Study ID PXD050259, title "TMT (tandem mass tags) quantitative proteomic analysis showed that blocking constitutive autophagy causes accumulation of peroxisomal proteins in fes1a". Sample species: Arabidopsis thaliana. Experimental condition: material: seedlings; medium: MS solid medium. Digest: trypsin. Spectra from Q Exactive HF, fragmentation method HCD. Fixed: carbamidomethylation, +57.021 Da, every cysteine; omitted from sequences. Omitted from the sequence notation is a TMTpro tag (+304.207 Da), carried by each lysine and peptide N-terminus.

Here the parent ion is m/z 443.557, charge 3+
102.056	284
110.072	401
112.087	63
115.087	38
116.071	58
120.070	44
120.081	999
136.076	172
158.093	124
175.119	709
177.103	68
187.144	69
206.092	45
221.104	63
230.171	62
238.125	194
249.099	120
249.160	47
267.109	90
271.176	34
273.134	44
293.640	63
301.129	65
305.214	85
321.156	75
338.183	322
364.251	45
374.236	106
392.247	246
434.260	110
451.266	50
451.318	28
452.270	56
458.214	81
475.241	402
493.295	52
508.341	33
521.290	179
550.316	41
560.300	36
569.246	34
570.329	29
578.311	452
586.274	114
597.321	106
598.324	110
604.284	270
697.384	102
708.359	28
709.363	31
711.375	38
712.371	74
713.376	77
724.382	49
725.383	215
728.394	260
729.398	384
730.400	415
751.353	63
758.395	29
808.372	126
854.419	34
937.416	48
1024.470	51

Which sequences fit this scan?
SEGFEHYR
Match probability: 99%
Could also be: n/a

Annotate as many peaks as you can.
175.119 -> y_1 +R | 338.183 -> y_2 +Y | 475.241 -> y_3 +H | 238.125 -> y_3²⁺ | 604.284 -> y_4 +E | 751.353 -> y_5 +F | 808.372 -> y_6 +G | 937.416 -> y_7 +E | 392.247 -> b_1 +S | 521.290 -> b_2 +E | 578.311 -> b_3 +G | 725.383 -> b_4 +F | 854.419 -> b_5 +E | 158.093 -> y_1-NH3 | 321.156 -> y_2-NH3 | 458.214 -> y_3-NH3 | 586.274 -> y_4-H2O | 293.640 -> y_4-H2O²⁺ | 560.300 -> b_3-H2O | 364.251 -> a_1 | 493.295 -> a_2 | 550.316 -> a_3 | 697.384 -> a_4 | 249.099 -> internal EH-H2O | 267.109 -> internal EH | 273.134 -> internal HY-CO | 301.129 -> internal HY | 102.056 -> imm(E) | 110.072 -> imm(H) | 112.087 -> imm(R-NH3) | 120.081 -> imm(F) | 136.076 -> imm(Y) | 305.214 -> intact tag

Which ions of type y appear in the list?
y1, y2, y3, y4, y5, y6 and y7.